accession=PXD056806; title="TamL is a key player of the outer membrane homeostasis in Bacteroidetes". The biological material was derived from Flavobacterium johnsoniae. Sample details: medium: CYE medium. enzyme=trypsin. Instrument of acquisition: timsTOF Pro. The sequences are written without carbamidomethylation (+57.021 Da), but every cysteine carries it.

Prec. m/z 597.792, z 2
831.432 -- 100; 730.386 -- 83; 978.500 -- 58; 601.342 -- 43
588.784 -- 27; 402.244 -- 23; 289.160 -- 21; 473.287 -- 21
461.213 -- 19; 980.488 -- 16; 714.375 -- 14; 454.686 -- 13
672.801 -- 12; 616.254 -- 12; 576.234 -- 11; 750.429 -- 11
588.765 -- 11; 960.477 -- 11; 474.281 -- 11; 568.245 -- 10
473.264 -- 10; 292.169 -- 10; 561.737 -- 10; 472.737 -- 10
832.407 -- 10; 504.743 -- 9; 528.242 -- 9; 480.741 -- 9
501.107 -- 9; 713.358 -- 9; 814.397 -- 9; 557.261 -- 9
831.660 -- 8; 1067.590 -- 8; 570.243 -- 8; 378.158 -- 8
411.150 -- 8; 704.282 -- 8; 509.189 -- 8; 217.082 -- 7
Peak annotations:
289.160 → y2
402.244 → y3
473.287 → y4
601.342 → y5
730.386 → y6
831.432 → y7
978.500 → y8
217.082 → b2
713.358 → y6-NH3
814.397 → y7-NH3
960.477 → y8-H2O
576.234 → b5-H2O
704.282 → b6-H2O
588.784 → prec-H2O(2+)
ID: SEFTEQALNR
Confidence: 99%
Not ruled out: none close
Monoisotopic mass: 1193.5677 Da; Precursor neutral mass: 1193.569 Da